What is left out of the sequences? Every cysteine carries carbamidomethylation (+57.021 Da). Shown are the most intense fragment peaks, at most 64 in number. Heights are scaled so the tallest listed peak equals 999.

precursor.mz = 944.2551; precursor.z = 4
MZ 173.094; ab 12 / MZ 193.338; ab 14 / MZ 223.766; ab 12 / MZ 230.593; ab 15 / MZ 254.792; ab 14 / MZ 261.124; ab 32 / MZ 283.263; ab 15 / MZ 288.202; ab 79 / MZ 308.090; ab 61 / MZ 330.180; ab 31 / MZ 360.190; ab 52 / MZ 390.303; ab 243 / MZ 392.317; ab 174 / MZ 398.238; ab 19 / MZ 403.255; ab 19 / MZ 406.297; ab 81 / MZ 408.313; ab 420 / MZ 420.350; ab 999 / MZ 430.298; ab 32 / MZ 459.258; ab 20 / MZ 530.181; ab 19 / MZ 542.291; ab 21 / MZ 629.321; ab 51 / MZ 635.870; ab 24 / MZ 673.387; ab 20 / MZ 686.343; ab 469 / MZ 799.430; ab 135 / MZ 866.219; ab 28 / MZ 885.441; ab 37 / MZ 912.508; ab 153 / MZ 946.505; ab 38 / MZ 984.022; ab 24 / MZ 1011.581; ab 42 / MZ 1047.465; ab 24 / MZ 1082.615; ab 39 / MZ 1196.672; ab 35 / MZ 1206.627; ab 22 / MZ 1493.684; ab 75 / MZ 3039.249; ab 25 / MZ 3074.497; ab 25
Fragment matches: 288.202 = y2; 629.321 = y5; 686.343 = y6; 799.430 = y7; 912.508 = y8; 1011.581 = y9; 1082.615 = y10; 1493.684 = b14; 330.180 = b3-H2O; 360.190 = internal VPY; 398.238 = internal VINA; 459.258 = internal VPYV; 673.387 = internal PYVVTL
Candidate: FSIVMNELSGSDNVPYVVTLLSVINAVILGPEDLR (90%)
Formula: C170H277N41O53S
Monoisotopic mass: 3772.9961 Da
Mass error: -1.3 ppm
Matched intensity: 32%
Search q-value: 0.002
Precursor neutral mass: 3772.991 Da

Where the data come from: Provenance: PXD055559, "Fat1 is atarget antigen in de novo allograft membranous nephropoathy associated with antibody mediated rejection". Biological source: Homo sapiens. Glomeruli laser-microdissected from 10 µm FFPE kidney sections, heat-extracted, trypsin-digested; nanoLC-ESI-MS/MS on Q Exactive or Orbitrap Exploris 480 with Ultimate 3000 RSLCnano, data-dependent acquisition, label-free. Recorded for this sample: material: kidney allograft glomeruli (laser-microdissected, FFPE). The protease used was trypsin.